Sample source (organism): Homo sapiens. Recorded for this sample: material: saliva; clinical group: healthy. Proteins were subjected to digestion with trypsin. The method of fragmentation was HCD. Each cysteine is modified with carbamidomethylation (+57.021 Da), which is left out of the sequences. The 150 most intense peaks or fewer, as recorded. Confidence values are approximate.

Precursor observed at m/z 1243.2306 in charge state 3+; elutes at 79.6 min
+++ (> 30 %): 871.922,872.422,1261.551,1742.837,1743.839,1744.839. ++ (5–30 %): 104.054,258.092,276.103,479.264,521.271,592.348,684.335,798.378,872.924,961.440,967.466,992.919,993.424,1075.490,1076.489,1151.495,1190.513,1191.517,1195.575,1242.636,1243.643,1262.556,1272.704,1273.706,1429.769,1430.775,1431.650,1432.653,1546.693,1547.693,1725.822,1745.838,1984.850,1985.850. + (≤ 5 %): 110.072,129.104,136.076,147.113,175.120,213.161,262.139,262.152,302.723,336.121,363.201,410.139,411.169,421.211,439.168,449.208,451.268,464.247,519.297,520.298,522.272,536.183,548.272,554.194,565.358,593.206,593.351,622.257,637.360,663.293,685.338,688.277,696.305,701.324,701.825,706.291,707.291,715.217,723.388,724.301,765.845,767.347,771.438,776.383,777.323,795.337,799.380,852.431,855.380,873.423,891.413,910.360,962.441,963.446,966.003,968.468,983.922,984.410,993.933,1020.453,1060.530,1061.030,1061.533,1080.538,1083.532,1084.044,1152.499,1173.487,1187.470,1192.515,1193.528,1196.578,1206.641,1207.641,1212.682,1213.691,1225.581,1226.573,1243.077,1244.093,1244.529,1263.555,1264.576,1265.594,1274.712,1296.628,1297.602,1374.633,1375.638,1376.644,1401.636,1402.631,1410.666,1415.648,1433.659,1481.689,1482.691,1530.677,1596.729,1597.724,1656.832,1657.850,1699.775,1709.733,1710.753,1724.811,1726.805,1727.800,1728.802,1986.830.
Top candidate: QKSKSSQSSTLSHSNRGSMYDGLADNYNYGTTSR
Estimated confidence: 90%
Lower-ranked matches: -
Mods: none | Calculated mass: 3726.6928 Da | Mass error: -6.1 ppm | Explained intensity: 35% | Cleavages seen: 16 of 33 | Source protein: Plakophilin-1 (PKP1, Q13835) | Residues the ladder does not order: Q1-R16, G17-M19
Explained peaks: 1261.551 is y11 | 1190.513 is y10 | 1262.556 is y11 isotope | 1431.650 is y13 | 521.271 is y5 | 1075.490 is y9 | 1985.850 is y18 isotope | 1984.850 is y18 | 1432.653 is y13 isotope | 798.378 is y7 | 1546.693 is y14 | 1191.517 is y10 isotope | 104.054 is immonium M | 258.092 is internal GSM-H2O | 961.440 is y8 | 1547.693 is y14 isotope | 684.335 is y6 | 993.424 is y18^2 isotope | 992.919 is y18^2 | 1076.489 is y9 isotope | 276.103 is internal GSM | 363.201 is y3 | 984.410 is y18-NH3^2 | 1374.633 is y12 | 1724.811 is b32-H2O^2 | 1263.555 is y11 2nd isotope | 1225.581 is b23-NH3^2 | 175.120 is y1 | 136.076 is immonium Y | 1375.638 is y12 isotope | 110.072 is immonium H | 993.933 is y18^2 2nd isotope | 410.139 is internal MYD | 799.380 is y7 isotope | 522.272 is y5 isotope | 1709.733 is y15 | 262.152 is y2 | 1433.659 is y13 2nd isotope | 1192.515 is y10 2nd isotope | 464.247 is y4 | 962.441 is y8 isotope | 983.922 is y18-H2O^2 | 1173.487 is y10-NH3 | 439.168 is internal GSMY | 1193.528 is y10 3rd isotope | 685.338 is y6 isotope | 855.380 is y15^2 | 1376.644 is y12 2nd isotope | 449.208 is internal YDGL | 963.446 is y8 2nd isotope | 336.121 is internal YDG